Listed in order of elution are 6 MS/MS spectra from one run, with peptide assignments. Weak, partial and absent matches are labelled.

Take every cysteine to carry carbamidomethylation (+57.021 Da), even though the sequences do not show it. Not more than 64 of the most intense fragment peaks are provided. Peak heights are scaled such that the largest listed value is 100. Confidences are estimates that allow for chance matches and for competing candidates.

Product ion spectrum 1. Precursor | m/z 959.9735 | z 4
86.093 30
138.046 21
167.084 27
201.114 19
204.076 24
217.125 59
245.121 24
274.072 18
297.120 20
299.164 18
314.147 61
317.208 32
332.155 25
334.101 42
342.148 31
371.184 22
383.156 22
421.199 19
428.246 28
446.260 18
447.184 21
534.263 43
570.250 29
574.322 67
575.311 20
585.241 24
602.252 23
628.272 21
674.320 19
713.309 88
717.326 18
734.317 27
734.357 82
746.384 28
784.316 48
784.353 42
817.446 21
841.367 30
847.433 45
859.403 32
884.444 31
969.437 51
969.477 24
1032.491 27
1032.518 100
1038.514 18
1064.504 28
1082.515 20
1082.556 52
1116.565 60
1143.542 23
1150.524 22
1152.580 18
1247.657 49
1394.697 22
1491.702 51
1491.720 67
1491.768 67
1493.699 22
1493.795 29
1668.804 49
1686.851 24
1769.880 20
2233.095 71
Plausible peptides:
  HFNEQVSKLPSVSFSVISMDLPFSQGQICGAEGIK (90%)
From protein: Thiol peroxidase (tpx, A0A2A6XBW1) | Position in protein: 66-100 | Neutral mass: 3835.865 Da | Order not shown by the fragments: H1-I17, S18-D20, F23-Q25, G26-Q27, G30-A31, E32-K35
Fragment matches: 314.147 (internal-QGQ), 371.184 (a3), 428.246 (y4-H2O), 446.260 (y4), 574.322 (y6), 717.326 (y7-NH3), 734.357 (y7), 847.433 (y8), 969.477 (y18^2), 1032.518 (y10), 1143.542 (y11-NH3), 1394.697 (y13), 1491.720 (y14), 1769.880 (b16-NH3), 2233.095 (b20)

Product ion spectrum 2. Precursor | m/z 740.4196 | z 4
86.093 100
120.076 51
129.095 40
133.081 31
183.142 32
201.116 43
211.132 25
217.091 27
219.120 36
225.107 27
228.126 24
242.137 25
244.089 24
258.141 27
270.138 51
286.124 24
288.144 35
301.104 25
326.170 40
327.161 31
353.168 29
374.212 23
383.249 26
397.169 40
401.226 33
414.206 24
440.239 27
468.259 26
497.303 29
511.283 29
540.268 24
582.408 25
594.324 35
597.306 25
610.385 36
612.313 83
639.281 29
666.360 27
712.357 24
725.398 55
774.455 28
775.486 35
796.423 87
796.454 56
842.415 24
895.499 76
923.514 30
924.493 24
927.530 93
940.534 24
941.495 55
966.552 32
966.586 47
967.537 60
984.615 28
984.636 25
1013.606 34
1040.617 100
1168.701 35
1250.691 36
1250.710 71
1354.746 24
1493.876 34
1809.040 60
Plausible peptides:
  RLLNITSEIKPLDISDAIAVAITHAQR (99%)
From protein: Crossover junction endodeoxyribonuclease RuvC (ruvC, O25544) | Position in protein: 127-153 | Neutral mass: 2957.649 Da | Order not shown by the fragments: R1-E8, P11-D13, I14-D16, A25-R27
Fragment matches: 326.170 (internal-PLD), 374.212 (y3), 511.283 (y4), 612.313 (y5), 725.398 (y6), 796.454 (y7), 895.499 (y8), 927.530 (b8), 940.534 (b17^2), 966.552 (y9), 1040.617 (b9), 1168.701 (b10), 1493.876 (b13), 1809.040 (b16)

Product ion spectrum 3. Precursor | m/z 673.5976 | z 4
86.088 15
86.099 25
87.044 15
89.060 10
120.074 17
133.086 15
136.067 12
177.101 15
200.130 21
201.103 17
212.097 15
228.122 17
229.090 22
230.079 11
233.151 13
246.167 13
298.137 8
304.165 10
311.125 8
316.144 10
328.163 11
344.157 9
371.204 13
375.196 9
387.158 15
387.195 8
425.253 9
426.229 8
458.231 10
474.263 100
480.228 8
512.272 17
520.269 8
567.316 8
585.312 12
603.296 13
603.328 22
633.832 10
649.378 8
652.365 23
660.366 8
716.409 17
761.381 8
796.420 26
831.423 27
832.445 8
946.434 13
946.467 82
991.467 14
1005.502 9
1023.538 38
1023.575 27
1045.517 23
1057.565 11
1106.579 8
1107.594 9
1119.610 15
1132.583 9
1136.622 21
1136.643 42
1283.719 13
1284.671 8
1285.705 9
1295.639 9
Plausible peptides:
  NIEKPVLDNIFLYSVDDLEPMVK (90%)
From protein: Glutamyl-tRNA reductase (hemA, A0AAW9KNG6) | Position in protein: 296-318 | Neutral mass: 2690.361 Da | Order not shown by the fragments: N1-N9, Y13-S14, E19-K23
Fragment matches: 86.099 (imm L/I), 512.272 (b9^2), 585.312 (y5-H2O), 603.328 (y5), 633.832 (b11-NH3^2), 652.365 (internal-PVLDNI), 716.409 (y6), 831.423 (y7), 946.467 (y8), 1023.538 (b9), 1045.517 (y9), 1119.610 (b10-NH3), 1136.622 (b10), 1283.719 (b11), 1295.639 (y11)

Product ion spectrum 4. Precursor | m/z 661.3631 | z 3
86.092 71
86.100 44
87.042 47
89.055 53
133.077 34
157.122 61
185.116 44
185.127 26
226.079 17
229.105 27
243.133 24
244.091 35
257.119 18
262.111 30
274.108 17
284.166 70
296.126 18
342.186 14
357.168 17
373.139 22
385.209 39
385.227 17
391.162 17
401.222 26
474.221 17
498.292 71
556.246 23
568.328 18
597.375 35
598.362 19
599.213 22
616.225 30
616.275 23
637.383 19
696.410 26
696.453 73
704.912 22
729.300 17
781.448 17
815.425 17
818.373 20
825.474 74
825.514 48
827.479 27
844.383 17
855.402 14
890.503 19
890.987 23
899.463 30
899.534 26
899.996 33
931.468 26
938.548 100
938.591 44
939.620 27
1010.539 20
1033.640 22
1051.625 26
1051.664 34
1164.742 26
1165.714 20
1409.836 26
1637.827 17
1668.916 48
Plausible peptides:
  ALENFNELLIEVVLTHK (90%)
From protein: Formyltetrahydrofolate deformylase (EC518_13075, A0A438WAM0) | Position in protein: 77-93 | Neutral mass: 1981.067 Da | Order not shown by the fragments: A1-L2, N4-E7, V13-L14, T15-K17
Fragment matches: 185.127 (b2), 385.227 (y3), 391.162 (internal-ENF), 597.375 (y5), 696.453 (y6), 818.373 (b7), 825.474 (y7), 890.503 (y15-H2O^2), 890.987 (y15-NH3^2), 931.468 (b8), 938.591 (y8), 1033.640 (y9-H2O), 1051.664 (y9), 1164.742 (y10), 1668.916 (y14)

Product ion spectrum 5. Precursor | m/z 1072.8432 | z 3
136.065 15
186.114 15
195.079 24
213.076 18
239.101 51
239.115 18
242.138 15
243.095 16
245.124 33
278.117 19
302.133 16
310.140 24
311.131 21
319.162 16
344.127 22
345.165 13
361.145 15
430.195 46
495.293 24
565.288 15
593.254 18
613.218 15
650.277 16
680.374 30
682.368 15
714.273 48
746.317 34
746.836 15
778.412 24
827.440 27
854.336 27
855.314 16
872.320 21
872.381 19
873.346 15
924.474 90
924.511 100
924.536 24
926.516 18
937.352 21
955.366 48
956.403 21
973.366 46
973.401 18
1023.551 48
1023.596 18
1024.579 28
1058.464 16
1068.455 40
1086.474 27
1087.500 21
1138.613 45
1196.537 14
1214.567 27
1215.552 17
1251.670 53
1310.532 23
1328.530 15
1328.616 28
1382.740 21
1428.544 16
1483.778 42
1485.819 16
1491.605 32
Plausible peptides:
  THADSSDSATLQNYIETMLDVPFGQYGKK (90%)
From protein: Lon protease (lon, P55995) | Position in protein: 281-309 | Neutral mass: 3215.508 Da | Order not shown by the fragments: T1-H2, A3-D7, S8-T10, Q12-Y14, I15-E16, L19-D20, G24-Q25, Y26-K29
Fragment matches: 239.115 (b2), 495.293 (y4), 680.374 (y6), 714.273 (b7), 746.317 (b14^2), 827.440 (y7), 854.336 (b9-H2O), 924.511 (y8), 955.366 (b10-H2O), 973.401 (b10), 1023.551 (y9), 1068.455 (b11-H2O), 1086.474 (b11), 1196.537 (b12-H2O), 1251.670 (y11), 1382.740 (y12), 1483.778 (y13), 1491.605 (b14)

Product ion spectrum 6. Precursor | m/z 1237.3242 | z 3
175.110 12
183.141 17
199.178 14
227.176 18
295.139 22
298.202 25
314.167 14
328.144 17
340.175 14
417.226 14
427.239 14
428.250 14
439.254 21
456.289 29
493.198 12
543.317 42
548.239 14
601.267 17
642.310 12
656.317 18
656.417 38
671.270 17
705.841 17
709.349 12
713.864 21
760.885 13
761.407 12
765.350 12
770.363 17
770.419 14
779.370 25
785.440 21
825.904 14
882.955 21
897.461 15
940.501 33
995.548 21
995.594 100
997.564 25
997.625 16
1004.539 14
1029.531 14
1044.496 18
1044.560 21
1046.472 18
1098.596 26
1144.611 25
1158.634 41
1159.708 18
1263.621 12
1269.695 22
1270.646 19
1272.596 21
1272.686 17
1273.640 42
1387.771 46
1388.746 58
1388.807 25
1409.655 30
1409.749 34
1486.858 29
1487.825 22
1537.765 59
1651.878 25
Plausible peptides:
  LLAEAFDHFVEHKLINPTFVTEYPIEISPLAR (80%)
  LLAEAFDHFVEHQLINPTFVTEYPIEISPLAR (10%)
The fragments do not clearly separate these candidates.
Neutral mass: 3708.951 Da
Fragment matches under the best match: 199.178 (a2), 227.176 (b2), 456.289 (y4), 543.317 (y5), 656.417 (y6), 760.885 (b13-NH3^2), 785.440 (y7), 897.461 (b8), 995.594 (y9), 1029.531 (b18-H2O^2), 1044.496 (b9), 1158.634 (y10), 1269.695 (y11-H2O), 1270.646 (y11-NH3), 1388.746 (y12), 1487.825 (y13), 1537.765 (b13)

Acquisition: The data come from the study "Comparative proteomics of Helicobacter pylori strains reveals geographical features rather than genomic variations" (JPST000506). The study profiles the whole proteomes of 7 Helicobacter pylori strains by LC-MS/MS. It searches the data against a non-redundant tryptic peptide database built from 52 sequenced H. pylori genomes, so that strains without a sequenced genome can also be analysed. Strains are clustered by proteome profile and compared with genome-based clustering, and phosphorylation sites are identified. Sample conditions: organism: Helicobacter pylori. Peptides were produced with trypsin as the protease.